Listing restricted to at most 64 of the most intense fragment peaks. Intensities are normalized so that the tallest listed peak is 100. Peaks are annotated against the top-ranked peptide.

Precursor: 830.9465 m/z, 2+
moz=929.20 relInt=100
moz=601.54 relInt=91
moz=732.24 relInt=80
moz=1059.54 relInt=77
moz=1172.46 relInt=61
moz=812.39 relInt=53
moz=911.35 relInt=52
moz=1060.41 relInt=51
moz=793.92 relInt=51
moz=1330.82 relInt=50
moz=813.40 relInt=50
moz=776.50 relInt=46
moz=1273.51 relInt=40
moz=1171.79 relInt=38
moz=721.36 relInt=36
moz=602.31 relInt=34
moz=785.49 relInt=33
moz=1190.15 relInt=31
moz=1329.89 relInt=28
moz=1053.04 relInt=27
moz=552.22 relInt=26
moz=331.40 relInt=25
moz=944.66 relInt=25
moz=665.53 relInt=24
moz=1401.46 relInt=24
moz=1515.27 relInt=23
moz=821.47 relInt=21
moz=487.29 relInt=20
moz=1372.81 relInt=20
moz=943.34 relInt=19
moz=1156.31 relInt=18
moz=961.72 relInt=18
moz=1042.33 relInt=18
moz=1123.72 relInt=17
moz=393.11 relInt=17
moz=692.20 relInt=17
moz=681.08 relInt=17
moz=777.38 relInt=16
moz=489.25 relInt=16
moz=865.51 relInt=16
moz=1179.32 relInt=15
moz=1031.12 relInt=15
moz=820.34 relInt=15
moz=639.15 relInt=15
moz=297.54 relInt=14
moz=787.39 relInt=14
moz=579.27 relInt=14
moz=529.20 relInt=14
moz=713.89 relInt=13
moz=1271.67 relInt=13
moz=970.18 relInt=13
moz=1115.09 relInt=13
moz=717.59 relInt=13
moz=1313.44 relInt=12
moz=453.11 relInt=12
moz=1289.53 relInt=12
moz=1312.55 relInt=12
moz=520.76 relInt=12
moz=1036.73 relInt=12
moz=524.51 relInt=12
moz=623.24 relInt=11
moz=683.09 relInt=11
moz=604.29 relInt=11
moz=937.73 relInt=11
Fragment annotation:
- 331.40: y3
- 487.29: y5
- 489.25: b5
- 601.54: y6
- 732.24: y7
- 812.39: b8-H2O
- 911.35: b9-H2O
- 929.20: b9
- 944.66: y9
- 1059.54: y10
- 1172.46: y11
- 1271.67: y12
- 1273.51: b12
- 1312.55: b13-H2O
- 1313.44: b13-NH3
- 1330.82: b13
- 1372.81: y13
- 1401.46: b14
Proposed sequence: AGC(cam)TVLDLVMNVGALK, probability 99%
Modifications: carbamidomethylation on C3
Chemical formula: C71H125N19O22S2
Theoretical neutral mass: 1659.8688 Da
Backbone bonds with an ion: 11 of 15
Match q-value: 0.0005
Order not fixed by the main ion series: A1-C3, L8-V9, L15-K16

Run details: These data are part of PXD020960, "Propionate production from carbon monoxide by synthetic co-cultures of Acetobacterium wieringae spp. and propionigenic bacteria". Species listed for the study: Acetobacterium wieringae and Anaerotignum neopropionicum DSM 3847. Sample conditions: strain: Acetobacterium wieringae strain JM + Anaerotignum neopropionicum DSM 3847; material: cell pellet; treatment: carbon monoxide with 20 mM acetate; medium: basal medium with 1 mM formate, 0.1 g/L yeast extract, 20 mM acetate, CO/N2/CO2 (50:30:20) headspace; time: day 15; extract: SDS lysate, in-gel trypsin digest; fraction: gel slice 3. The digesting enzyme was trypsin. Fragment spectra were generated by CID and measured on LTQ Orbitrap. Expect fragment mass errors of up to 0.5 m/z.